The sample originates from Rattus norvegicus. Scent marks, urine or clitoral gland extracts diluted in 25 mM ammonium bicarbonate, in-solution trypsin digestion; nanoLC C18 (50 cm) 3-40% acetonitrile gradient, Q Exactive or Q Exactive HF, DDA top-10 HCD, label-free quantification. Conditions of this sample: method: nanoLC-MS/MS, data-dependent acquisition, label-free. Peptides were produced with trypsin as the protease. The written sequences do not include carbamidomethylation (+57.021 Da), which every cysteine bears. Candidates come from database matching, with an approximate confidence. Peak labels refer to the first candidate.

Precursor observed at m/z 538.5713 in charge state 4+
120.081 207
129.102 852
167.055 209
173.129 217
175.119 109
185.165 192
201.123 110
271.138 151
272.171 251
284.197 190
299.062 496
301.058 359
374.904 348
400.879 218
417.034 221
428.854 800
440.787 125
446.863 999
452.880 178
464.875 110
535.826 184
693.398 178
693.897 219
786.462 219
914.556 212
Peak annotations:
175.119,y1
272.171,y2
284.197,b3
535.826,y9++
693.398,y12++
693.897,y12++ iso1
786.462,y6
914.556,y7
Match: LGLVGVNLSLDGVKSWLKPR
Reliability: fairly confident, 90%
Modifications: none
Calculated monoisotopic mass: 2150.2576 Da
Precursor error: -0.7 ppm
Share of listed intensity explained: 21%
Bond coverage: 7 of 19
Protein match: ATP-citrate synthase (Acly, P16638)
Protein positions: 69-88
Organism: Rattus norvegicus
Measured neutral mass: 2150.256 Da
Order not shown by the fragments: L1-L3, V4-L8, S9-D11, G12-V13, S15-K18